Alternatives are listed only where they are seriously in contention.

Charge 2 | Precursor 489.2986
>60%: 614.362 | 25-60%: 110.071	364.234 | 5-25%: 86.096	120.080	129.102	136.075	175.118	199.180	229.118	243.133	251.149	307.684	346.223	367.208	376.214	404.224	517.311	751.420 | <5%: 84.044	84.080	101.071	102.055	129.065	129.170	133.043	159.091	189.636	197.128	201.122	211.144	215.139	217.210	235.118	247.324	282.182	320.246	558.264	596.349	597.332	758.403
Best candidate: LLHPLAASR
Confidence: almost certain, 99%
Not ruled out: none close
Modifications: none | Formula: C44H76N14O11 | Mass error: +0.9 ppm | Matched intensity: 78% | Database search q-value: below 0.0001 | Source protein: Nucleoporin FG repeat region protein (TGME49_313430, S8EXW7) | Organism: Toxoplasma gondii | Observed mass: 976.583 Da | Stretches of unproven order: A6-S8
Peaks accounted for: y1 (175.12), y4 (404.22), y5 (517.31), y6 (614.36), y6^2 (307.68), y7 (751.42), y7^2 (376.21), b3 (364.23), y6-H2O (596.35), y6-NH3 (597.33), y7-H2O^2 (367.21), b3-H2O (346.22), a2 (199.18), internal PL (211.14), internal HP (235.12), internal LH (251.15), internal PLA (282.18), immonium L/I (86.10), immonium H (110.07)

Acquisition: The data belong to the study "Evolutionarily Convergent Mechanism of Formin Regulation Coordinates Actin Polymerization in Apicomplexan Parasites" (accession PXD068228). Sample source (organism): Toxoplasma gondii ME49. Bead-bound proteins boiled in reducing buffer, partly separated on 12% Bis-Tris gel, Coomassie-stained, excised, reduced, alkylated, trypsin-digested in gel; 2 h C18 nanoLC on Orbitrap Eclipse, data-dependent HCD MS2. Sample conditions: strain: ME49; extract: in-gel tryptic digest. Peptides were generated by digestion with trypsin. Analysis was carried out on Orbitrap Eclipse.